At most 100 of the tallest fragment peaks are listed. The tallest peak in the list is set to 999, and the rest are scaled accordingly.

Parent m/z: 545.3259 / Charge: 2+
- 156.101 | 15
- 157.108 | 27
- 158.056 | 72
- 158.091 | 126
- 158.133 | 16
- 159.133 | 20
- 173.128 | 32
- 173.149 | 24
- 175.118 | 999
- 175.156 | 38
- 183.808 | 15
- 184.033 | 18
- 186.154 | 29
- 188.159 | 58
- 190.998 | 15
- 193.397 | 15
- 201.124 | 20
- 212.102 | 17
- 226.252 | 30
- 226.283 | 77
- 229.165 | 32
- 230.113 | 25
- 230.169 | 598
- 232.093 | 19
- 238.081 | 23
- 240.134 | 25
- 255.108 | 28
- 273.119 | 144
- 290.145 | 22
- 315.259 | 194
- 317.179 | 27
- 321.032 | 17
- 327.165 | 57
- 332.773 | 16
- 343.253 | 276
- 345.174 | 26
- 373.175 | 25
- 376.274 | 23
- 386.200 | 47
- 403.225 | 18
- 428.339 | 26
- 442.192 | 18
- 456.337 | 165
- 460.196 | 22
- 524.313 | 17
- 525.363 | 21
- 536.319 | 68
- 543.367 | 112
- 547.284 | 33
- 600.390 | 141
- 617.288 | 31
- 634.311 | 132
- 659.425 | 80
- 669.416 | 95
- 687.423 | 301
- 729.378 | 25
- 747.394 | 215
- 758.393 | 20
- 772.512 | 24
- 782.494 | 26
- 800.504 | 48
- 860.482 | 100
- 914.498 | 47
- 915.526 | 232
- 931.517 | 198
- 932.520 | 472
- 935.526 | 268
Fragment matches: 175.118 -> y(1) +R; 290.145 -> y(2) +D; 403.225 -> y(3) +L; 547.284 -> y(5) +GS; 634.311 -> y(6) +S; 747.394 -> y(7) +L; 343.253 -> b(1) +[TMT6plex]-L; 456.337 -> b(2) +L; 543.367 -> b(3) +S; 600.390 -> b(4) +G; 687.423 -> b(5) +S; 800.504 -> b(6) +L; 915.526 -> b(7) +D; 157.108 -> y(1)-H2O; 158.091 -> y(1)-NH3; 273.119 -> y(2)-NH3; 386.200 -> y(3)-NH3; 617.288 -> y(6)-NH3; 729.378 -> y(7)-H2O; 525.363 -> b(3)-H2O; 669.416 -> b(5)-H2O; 782.494 -> b(6)-H2O; 315.259 -> a(1); 428.339 -> a(2); 659.425 -> a(5); 772.512 -> a(6); 536.319 -> p-H2O++; 173.128 -> internal-LS-CO; 201.124 -> internal-LS; 232.093 -> internal-SGS; 345.174 -> internal-LSGS; 230.169 -> cleaved tag
Ranked matches: {"[TMT6plex]-LLSGSLDR": "secure, 99%"}
Chemical formula: C44[13C]4H85N12[15N]O15; Matched intensity: 69%; Bonds covered: 7 of 7; Protein's organism: Homo sapiens; Observed mass: 1088.637 Da; Order not fixed by the main ion series: none

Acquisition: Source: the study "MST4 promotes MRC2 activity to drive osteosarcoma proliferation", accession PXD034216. Species: Homo sapiens. Digestion enzyme: trypsin. Spectra were recorded on Orbitrap Fusion using HCD fragmentation.